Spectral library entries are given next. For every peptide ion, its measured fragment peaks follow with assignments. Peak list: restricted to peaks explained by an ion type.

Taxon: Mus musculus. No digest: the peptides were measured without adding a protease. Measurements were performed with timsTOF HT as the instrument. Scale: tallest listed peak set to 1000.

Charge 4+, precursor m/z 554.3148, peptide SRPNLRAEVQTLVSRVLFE
1) 462.752 (121) = b8++
2) 512.287 (207) = b9++
3) 576.319 (589) = b10++
4) 603.024 (312) = b16+++
5) 617.839 (219) = b11-H2O++
6) 626.835 (251) = b11++
7) 640.713 (401) = b17+++
8) 683.384 (315) = b12++
9) 689.738 (209) = b18+++
10) 750.416 (1000) = y6+
11) 849.476 (714) = y7+
12) 962.568 (151) = y8+
Est. probability: 0.99